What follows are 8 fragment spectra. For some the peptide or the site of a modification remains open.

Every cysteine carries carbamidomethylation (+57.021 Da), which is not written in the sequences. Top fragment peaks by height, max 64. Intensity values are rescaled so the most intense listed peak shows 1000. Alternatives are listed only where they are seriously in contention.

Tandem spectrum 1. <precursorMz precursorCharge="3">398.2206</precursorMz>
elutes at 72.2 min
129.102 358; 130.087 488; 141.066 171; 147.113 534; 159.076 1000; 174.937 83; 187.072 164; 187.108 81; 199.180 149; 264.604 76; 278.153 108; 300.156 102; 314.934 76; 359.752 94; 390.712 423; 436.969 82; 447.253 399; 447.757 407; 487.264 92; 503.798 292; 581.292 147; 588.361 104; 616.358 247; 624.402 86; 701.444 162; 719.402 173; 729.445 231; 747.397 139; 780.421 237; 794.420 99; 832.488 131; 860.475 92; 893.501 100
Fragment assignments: y1 +K 147.113 | y4 +NSV 447.253 | y1-H2O 129.102 | y1-NH3 130.087
Putative peptide: KMELLMNSVK
Est. probability: 30%
Not ruled out: DAILELAYTLA (10%)

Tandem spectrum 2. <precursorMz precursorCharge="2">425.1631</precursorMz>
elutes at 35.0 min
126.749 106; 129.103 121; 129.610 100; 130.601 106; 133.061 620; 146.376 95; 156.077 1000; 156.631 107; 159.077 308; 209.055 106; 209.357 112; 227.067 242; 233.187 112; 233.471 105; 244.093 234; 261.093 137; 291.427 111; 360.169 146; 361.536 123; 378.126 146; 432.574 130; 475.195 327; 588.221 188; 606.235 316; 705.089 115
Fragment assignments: y1 +H 156.077 | y3 +GF 360.169 | y4 +D 475.195 | y5 +M 606.235 | b2 +DQ 244.093 | y5-H2O 588.221 | b2-NH3 227.067
Putative peptide: DQMDGFH
Est. probability: 90%
Not ruled out: none found
Monoisotopic mass: 848.3123 Da

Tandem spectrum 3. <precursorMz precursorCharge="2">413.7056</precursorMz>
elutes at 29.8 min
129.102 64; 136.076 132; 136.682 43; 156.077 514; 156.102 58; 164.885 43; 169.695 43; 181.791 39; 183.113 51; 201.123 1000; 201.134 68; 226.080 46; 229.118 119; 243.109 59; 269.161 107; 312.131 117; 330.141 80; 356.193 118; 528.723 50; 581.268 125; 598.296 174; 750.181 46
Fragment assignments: y1 +H 156.077 | y2 +L 269.161 | y3 +S 356.193 | y5 +NQ 598.296 | b2 +DL 229.118 | y5-NH3 581.268 | a2 201.123 | int NQ 243.109 | int NQS-H2O 312.131 | int NQS 330.141
Putative peptide: DLNQSLH
Est. probability: 85%
Not ruled out: none found
Monoisotopic mass: 825.3981 Da

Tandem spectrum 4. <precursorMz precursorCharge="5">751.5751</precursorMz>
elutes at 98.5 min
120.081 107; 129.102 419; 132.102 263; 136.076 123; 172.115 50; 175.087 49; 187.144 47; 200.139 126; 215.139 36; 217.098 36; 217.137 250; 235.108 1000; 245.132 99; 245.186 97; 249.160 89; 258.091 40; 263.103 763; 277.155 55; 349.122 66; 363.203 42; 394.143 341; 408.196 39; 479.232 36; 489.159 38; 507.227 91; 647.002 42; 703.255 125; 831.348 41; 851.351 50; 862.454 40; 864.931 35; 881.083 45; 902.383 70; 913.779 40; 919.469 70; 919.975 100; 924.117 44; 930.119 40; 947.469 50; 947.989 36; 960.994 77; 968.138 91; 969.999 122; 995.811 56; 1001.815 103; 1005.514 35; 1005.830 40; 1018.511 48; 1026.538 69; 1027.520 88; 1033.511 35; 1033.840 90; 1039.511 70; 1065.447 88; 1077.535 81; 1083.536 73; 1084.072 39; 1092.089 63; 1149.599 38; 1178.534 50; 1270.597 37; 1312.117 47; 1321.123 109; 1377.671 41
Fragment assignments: y1 +L 132.102 | y2 +L 245.186 | y19²⁺ 1092.089 | y20²⁺ +D 1149.599 | y24³⁺ 930.119 | b2 +DF 263.103 | b3 +M 394.143 | b4 +L 507.227 | a2 235.108 | a4 479.232 | int TL-CO 187.144 | int AK 200.139 | int TL 215.139 | int ML-CO 217.137 | int ML 245.132 | int LY-CO 249.160 | int PC 258.091 | int LY 277.155 | int YAK 363.203 | int MLY 408.196 | int PCCA 489.159 | int PCCAVD 703.255 | imm. F 120.081 | imm. Y 136.076
Putative peptide: DFMLYAKPCCAVDPIENEEDRKKAVSNINTLL
Est. probability: 90%
Not ruled out: none found
Monoisotopic mass: 3752.8212 Da

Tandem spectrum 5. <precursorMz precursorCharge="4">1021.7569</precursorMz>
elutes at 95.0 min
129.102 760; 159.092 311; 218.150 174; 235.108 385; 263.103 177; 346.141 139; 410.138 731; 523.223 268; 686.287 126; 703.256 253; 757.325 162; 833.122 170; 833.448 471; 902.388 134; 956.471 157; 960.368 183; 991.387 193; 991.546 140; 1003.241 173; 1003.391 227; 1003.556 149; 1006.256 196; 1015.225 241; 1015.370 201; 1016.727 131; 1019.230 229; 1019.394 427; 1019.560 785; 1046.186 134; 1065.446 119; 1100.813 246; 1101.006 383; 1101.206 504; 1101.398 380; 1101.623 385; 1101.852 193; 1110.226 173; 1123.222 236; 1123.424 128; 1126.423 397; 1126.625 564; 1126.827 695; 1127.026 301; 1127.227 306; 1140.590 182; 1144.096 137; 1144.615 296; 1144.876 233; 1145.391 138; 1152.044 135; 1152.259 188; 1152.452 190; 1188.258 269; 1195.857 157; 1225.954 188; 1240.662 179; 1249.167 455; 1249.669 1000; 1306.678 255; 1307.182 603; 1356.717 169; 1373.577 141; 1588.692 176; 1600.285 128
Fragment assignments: y2 +KA 218.150 | y20²⁺ 1144.096 | y22²⁺ +PI 1249.167 | y22³⁺ 833.122 | y23²⁺ +D 1306.678 | y28²⁺ 1600.285 | b2 +DF 263.103 | b3 +M[+15.9949] 410.138 | b4 +L 523.223 | b5 +Y 686.287 | b6 +A 757.325 | b11 1373.577 | y22-NH3²⁺ 1240.662 | b3-CH4SO 346.141 | a2 235.108 | y22²⁺ 13C 1249.669 | y23²⁺ 13C 1307.182
Putative peptide: DFM[+15.9949]LYAKPCCAVDPIENEEDRKKAVSNINTLLDKA
Est. probability: 90%
Not ruled out: none found
Monoisotopic mass: 4082.9751 Da

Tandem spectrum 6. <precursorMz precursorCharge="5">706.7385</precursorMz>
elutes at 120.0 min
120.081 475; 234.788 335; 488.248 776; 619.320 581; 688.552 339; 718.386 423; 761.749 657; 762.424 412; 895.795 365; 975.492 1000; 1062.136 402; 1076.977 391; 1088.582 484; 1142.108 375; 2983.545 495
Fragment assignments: b5 619.320 | b6 +V 718.386 | b8 +QE 975.492 | b8²⁺ 488.248 | b9 +L 1088.582 | imm. F 120.081
Putative peptide: DRSLFVQELLLSTLVREESSSSDEDDRGEM[+15.9949]A
Est. probability: 60%
Not ruled out: none found

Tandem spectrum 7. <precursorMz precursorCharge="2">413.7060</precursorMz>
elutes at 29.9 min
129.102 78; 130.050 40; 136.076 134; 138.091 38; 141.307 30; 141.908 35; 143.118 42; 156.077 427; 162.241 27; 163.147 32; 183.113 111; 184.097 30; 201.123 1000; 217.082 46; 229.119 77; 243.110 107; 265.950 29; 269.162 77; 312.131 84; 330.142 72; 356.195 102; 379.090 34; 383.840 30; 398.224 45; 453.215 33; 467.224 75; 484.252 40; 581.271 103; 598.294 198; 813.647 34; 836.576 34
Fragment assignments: y1 +H 156.077 | y2 +L 269.162 | y3 +S 356.195 | y4 +Q 484.252 | y5 +N 598.294 | b2 +DL 229.119 | y4-NH3 467.224 | y5-NH3 581.271 | b4-H2O 453.215 | a2 201.123 | int NQ 243.110 | int NQS-H2O 312.131 | int NQS 330.142
Putative peptide: DLNQSLH
Est. probability: 98%
Not ruled out: none found
Monoisotopic mass: 825.3981 Da

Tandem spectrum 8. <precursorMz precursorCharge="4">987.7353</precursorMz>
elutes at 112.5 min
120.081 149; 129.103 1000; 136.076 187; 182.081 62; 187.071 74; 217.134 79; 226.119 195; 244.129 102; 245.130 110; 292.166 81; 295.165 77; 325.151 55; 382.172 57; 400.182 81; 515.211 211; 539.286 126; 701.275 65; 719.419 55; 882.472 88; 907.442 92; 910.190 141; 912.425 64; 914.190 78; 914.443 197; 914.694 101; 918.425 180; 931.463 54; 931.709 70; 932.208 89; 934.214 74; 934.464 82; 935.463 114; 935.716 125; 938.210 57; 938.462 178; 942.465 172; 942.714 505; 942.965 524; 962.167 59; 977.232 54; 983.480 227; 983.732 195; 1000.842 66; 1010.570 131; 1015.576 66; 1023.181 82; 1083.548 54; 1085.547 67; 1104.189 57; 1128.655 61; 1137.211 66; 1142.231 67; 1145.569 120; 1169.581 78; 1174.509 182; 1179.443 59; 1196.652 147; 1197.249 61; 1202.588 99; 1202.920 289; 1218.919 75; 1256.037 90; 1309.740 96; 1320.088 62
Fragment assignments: y1 +Y 182.081 | y2 +L 295.165 | y4 +PF 539.286 | y7 +KNT 882.472 | y8 +K 1010.570 | y9 +W 1196.652 | y10 +I 1309.740 | y11²⁺ +K 719.419 | y23³⁺ 962.167 | b9 1179.443 | b19²⁺ 1174.509 | b20²⁺ +Y 1256.037 | b21²⁺ +K 1320.088 | b27³⁺ 1137.211 | b28³⁺ +P 1169.581 | parent-NH3⁴⁺ 983.480 | imm. F 120.081 | imm. Y 136.076 | parent-NH3⁴⁺ 13C 983.732
Putative peptide: [+42.0106]-MADK[+114.0429]EAFDDAVEERVINEEYKIWKKNTPFLY
Est. probability: 85%
Not ruled out: [+42.0106]-MADKEAFDDAVEERVINEEYK[+114.0429]IWKKNTPFLY (5%)
Monoisotopic mass: 3946.9088 Da

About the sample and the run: Proteins were cut into peptides with Asp-N. The instrument was Orbitrap Exploris 480, and the fragmentation method was HCD.